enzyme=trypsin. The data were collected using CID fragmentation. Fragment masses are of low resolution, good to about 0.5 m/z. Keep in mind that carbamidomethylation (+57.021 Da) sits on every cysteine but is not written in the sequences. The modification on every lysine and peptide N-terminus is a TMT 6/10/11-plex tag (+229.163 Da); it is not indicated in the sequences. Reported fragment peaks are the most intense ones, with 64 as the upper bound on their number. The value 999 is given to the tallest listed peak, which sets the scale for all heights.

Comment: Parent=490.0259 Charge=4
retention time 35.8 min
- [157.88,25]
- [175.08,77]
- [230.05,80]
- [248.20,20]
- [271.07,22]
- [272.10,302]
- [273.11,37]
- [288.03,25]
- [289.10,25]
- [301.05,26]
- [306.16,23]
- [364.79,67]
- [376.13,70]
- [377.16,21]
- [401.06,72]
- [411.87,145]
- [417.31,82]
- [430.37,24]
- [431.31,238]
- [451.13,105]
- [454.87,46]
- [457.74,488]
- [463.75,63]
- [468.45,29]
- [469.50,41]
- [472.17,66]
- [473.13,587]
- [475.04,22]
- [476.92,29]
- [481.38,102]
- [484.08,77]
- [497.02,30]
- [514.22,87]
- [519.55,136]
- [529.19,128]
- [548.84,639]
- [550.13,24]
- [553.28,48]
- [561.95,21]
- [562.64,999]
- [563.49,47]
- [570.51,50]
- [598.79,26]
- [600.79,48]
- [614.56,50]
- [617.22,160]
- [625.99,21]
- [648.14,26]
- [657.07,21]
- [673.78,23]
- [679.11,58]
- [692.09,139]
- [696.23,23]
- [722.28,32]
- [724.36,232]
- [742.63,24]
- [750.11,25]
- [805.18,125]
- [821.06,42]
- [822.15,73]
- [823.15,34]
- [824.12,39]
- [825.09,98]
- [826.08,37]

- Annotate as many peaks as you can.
  y1+ at 175.08 | y2+ at 272.10 | y7++ at 451.13 | y9++ at 548.84 | y10++ at 617.22 | y10+++ at 411.87 | y11++ at 673.78 | y12++ at 722.28 | b3+ at 514.22 | b5+ at 724.36 | b6++ at 431.31 | b8++ at 529.19 | b11+++ at 481.38 | b13+++ at 562.64 | y13+++ or b12+++ at 519.55

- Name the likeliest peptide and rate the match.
  #1 GNLPLHPVRVEDEPR - firm